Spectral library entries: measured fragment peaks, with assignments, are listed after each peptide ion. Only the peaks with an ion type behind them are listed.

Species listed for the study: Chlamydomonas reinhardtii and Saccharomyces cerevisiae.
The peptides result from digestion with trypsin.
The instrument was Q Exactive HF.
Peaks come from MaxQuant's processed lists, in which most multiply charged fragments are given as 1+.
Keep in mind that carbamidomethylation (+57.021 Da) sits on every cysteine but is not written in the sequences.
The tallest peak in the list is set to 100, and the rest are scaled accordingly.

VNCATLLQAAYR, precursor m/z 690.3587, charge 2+
101.07 5 Imm-Q
133.04 27 Imm-C(cam)
136.08 17 Imm-Y
158.10 4 y1-NH3
175.12 61 y1
186.13 8 a2
197.09 11 b2-NH3
214.12 41 b2
338.18 10 y2
374.15 14 b3
409.22 12 y3
480.26 18 y4
608.32 54 y5
721.40 100 y6
834.48 46 y7
935.53 100 y8
1006.57 61 y9
1166.60 55 y10
Confidence: 99%

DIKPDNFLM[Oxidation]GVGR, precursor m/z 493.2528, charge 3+
104.05 4 Imm-M
120.08 100 Imm-F
175.12 33 y1
201.12 34 a2
215.12 5 y2-NH3
229.12 7 b2
232.14 10 y2
327.13 9 internal-PDN
331.21 5 y3
388.23 66 y4
471.27 80 y5-CH4SO
474.20 10 internal-PDNF
535.26 60 y5
584.35 27 y6-CH4SO
648.35 10 y6
666.31 7 b6-NH3
683.34 36 b6
813.39 6 b7-NH3
830.40 23 b7
Confidence: 99%

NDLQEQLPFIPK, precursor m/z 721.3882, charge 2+
101.07 7 Imm-Q
102.06 5 Imm-E
120.08 20 Imm-F
129.10 28 y1-H2O
130.09 8 y1-NH3
147.11 21 y1
183.15 4 internal-LP-CO
201.12 9 internal-DL-CO
202.08 14 a2
211.14 2 internal-LP
212.07 2 b2-H2O
214.16 3 internal-LQ-CO
217.13 6 internal-PF-CO
226.16 15 y2-H2O
229.12 5 internal-DL
230.08 48 b2
240.10 3 internal-QE-H2O
242.15 11 internal-LQ
244.17 100 y2
245.13 17 internal-PF
258.11 8 internal-QE
315.17 4 a3
325.15 4 b3-H2O
326.14 6 b3-NH3
343.16 35 b3
357.25 10 y3
358.21 16 internal-LPF
371.19 4 internal-LQE
386.17 9 internal-QEQ
454.19 4 b4-NH3
471.30 2 internal-LPFI
600.26 3 b5
601.37 41 y5
714.45 9 y6
824.38 3 b7-NH3
841.40 4 b7
971.56 21 y8
1082.59 3 y9-NH3
1099.61 10 y9
1212.69 2 y10
Confidence: 99%

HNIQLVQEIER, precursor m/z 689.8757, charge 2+
101.07 8 Imm-Q
102.06 5 Imm-E
110.07 100 Imm-H
112.09 7 Imm-R-NH3
158.09 6 y1-NH3
175.12 69 y1
235.08 15 b2-NH3
252.11 72 b2
347.18 21 b3-H2O
356.19 4 internal-NIQ
365.19 15 b3
417.24 6 y3
493.25 9 b4
606.34 5 b5
681.36 5 parent-NH3++
773.42 20 y6
886.50 22 y7
997.54 7 y8-NH3
1014.56 45 y8
1127.64 61 y9
1241.68 42 y10
Confidence: 99%

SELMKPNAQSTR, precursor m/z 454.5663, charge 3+
101.07 3 Imm-Q
102.06 8 Imm-E
104.05 3 Imm-M
112.09 3 Imm-R-NH3
158.09 4 y1-NH3
175.12 24 y1
189.09 49 a2
217.08 31 b2
276.16 5 y2
363.20 6 y3
387.20 10 y7++
491.26 3 y4
562.29 5 y5
573.31 4 y10++
676.33 4 y6
756.36 5 y7-NH3
773.39 100 y7
901.48 33 y8
Confidence: 99%